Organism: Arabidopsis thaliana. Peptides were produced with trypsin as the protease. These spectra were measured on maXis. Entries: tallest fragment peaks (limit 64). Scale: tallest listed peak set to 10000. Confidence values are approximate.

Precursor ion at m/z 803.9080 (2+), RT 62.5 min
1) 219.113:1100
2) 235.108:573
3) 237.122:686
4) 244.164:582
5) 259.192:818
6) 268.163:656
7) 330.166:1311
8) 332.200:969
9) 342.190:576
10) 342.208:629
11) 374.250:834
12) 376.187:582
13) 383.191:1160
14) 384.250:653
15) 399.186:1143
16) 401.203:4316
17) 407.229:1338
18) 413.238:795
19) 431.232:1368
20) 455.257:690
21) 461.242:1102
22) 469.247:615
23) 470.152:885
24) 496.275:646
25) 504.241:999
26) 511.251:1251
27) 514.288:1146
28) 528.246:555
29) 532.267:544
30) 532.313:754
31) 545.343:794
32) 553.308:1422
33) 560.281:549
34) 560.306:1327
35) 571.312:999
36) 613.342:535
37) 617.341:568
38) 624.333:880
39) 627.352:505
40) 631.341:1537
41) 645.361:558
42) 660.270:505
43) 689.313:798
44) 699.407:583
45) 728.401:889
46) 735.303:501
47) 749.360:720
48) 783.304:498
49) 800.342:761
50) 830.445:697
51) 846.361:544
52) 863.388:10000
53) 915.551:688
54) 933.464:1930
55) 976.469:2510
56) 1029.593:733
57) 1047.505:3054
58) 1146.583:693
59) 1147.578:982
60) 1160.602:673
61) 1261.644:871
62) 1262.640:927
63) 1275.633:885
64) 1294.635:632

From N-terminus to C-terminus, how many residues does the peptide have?
It contains 15 residues.

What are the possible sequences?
{"AFLEVALPFDGNEGK": 0.99}

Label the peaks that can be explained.
b2 219.113
b3 332.200
int(LEVA) 413.238
b4 461.242
y5 504.241
a5 532.313
b5 560.306
b6-H2O 613.342
b6 631.341
y8-NH3 846.361
y8 863.388
y9 976.469
y10 1047.505
y11 1146.583
y11 iso1 1147.578
b11 1160.602
y12 1275.633

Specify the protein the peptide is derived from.
E3 ubiquitin-protein ligase UPL3 (UPL3, Q6WWW4), residues 861 to 875 (shared; other genes: 5).

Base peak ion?
Peak m/z 863.388 -> y8: the last 8 residues (PFDGNEGK), charge 1+.

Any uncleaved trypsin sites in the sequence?
No missed sites.

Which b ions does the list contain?
b2, b3, b4, b5, b6 and b11.